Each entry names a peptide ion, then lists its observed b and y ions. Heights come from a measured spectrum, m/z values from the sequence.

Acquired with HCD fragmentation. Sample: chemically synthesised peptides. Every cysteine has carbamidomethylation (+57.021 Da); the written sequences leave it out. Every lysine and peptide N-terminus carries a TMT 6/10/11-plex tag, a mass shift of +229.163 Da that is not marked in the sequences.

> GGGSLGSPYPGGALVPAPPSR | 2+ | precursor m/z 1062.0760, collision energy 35
1836.960 <6%> (y20)
1779.939 <6%> (y19)
1722.917 <6%> (y18)
1667.895 <9%> (b17)
1635.885 <9%> (y17)
1522.801 <45%> (y16)
1499.806 <36%> (b15)
1465.780 <18%> (y15)
1400.737 <33%> (b14)
1378.748 <88%> (y14)
1287.653 <27%> (b13)
1281.695 <12%> (y13)
1216.616 <9%> (b12)
1159.594 <6%> (b11)
1118.632 <85%> (y12)
1021.579 <9%> (y11)
1005.520 <64%> (b9)
964.557 <9%> (y10)
907.536 <6%> (y9)
842.457 <6%> (b8)
836.499 <9%> (y8)
745.404 <79%> (b7)
723.415 <15%> (y7)
658.372 <48%> (b6)
624.346 <100%> (y6)
601.351 <33%> (b5)
527.294 <6%> (y5)
488.267 <42%> (b4)
456.257 <52%> (y4)
401.235 <12%> (b3)
359.204 <6%> (y3)
344.213 <9%> (b2)
287.192 <12%> (b1)
175.119 <21%> (y1)

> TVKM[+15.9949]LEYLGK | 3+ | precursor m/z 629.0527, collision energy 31
838.487 <50%> (y5)
726.930 <50%> (b8 2+)
709.445 <100%> (y4)
670.388 <100%> (b7 2+)
588.857 <100%> (b6 2+)
546.381 <50%> (y3)
433.297 <100%> (y2)

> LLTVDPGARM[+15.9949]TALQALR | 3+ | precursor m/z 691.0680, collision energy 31
925.556 <1%> (b7)
892.501 <1%> (b15 2+)
864.975 <1%> (y16 2+)
771.481 <76%> (b5)
671.420 <2%> (y6)
656.454 <1%> (b4)
650.861 <100%> (y12 2+)
557.386 <2%> (b3)
456.338 <2%> (b2)
343.254 <3%> (b1)
175.119 <3%> (y1)

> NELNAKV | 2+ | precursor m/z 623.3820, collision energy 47
902.551 <4%> (y6)
773.508 <7%> (y5)
771.420 <20%> (b5)
700.383 <50%> (b4)
660.424 <17%> (y4)
586.340 <31%> (b3)
546.381 <21%> (y3)
475.344 <23%> (y2)
473.256 <100%> (b2)
344.213 <59%> (b1)
118.086 <2%> (y1)

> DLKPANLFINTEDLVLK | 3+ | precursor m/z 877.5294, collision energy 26
1160.672 <40%> (y8)
1128.156 <40%> (b16 2+)
1071.614 <80%> (b15 2+)
1046.630 <20%> (y7)
1022.080 <80%> (b14 2+)
965.538 <80%> (b13 2+)
945.582 <20%> (y6)
908.525 <40%> (y14 2+)
908.024 <60%> (b12 2+)
843.503 <40%> (b11 2+)
816.539 <40%> (y5)
792.979 <40%> (b10 2+)
735.958 <100%> (b9 2+)
701.512 <20%> (y4)
679.416 <60%> (b8 2+)
605.882 <40%> (b7 2+)
588.428 <40%> (y3)
489.360 <60%> (y2)
376.276 <60%> (y1)

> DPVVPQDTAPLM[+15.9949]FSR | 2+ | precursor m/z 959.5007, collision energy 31
1743.882 <2%> (b14)
1573.804 <30%> (y14)
1509.782 <51%> (b12)
1476.752 <1%> (y13)
1377.683 <7%> (y12)
1362.747 <2%> (b11)
1278.615 <61%> (y11)
1181.562 <2%> (y10)
1152.610 <11%> (b9)
1081.573 <4%> (b8)
1053.503 <3%> (y9)
980.525 <24%> (b7)
938.476 <22%> (y8)
865.498 <3%> (b6)
837.429 <2%> (y7)
787.406 <3%> (y14 2+)
766.392 <5%> (y6)
689.345 <1%> (y12 2+)
640.387 <100%> (b4)
639.811 <5%> (y11 2+)
541.318 <40%> (b3)
442.250 <5%> (b2)
409.219 <2%> (y3)
345.197 <80%> (b1)
175.119 <4%> (y1)